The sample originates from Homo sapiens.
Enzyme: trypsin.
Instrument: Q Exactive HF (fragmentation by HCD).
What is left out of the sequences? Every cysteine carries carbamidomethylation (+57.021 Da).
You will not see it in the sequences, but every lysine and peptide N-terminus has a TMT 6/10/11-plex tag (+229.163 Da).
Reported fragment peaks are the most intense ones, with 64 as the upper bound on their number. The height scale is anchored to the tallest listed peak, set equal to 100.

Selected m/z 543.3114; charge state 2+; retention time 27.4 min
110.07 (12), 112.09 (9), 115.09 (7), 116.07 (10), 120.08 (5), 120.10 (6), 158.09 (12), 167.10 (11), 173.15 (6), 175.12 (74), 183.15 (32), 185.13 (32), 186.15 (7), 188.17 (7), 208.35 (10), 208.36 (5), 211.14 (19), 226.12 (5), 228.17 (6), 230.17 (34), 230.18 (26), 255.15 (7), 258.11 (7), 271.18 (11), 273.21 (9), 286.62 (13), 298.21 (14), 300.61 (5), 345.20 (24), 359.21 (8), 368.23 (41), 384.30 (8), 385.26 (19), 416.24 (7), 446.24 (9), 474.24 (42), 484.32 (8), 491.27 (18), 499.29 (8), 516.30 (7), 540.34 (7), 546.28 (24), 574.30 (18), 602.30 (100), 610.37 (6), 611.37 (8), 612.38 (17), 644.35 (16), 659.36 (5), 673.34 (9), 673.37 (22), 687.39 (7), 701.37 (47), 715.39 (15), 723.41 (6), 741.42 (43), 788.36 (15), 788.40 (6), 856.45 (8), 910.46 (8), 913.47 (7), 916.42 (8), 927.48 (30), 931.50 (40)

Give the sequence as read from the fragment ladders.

Precursor at m/z 543.3114 and 2+, hence neutral mass 1084.608 Da.

y series, C-terminal residue first, counted from water plus a proton (19.018):
y1 175.12: +156.10 = R
y3 385.26: +210.14 = a mass that would fit L/I + P
y4 484.32: +99.06 = V
y5 612.38: +128.06 = Q
y6 741.42: +129.04 = E
Beyond the last y ion, up to the whole peptide (MH+): 344.20 = D with the terminal +229.16

In the b series, reading runs from the N-terminus and begins at a proton (1.007):
b1 345.20: +344.19 = D with the terminal +229.16
b2 474.24: +129.04 = E
b3 602.30: +128.06 = Q
b4 701.37: +99.07 = V
From: last b ion; to: whole peptide (MH+ - H2O); difference: 366.23 = a gap (residues unknown)

Together the steps give DEQV[210.14]R, with each open stretch written as its mass.

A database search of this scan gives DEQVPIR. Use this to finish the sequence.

210.14 = PI (calculated 210.137)
Peptide mass: 1084.608 Da (calculated).

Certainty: very high, 99%
Assigned peaks:
602.30 b3
175.12 y1
701.37 b4
741.42 y6
474.24 b2
368.23 y3-NH3
230.17 cleaved tag
183.15 internal PI-CO
345.20 b1
673.37 a4
211.14 internal PI
385.26 y3
574.30 a3
612.38 y5
158.09 y1-NH3
271.18 y2-NH3
446.24 a2
112.09 immonium R-NH3
484.32 y4
258.11 internal EQ
723.41 y6-H2O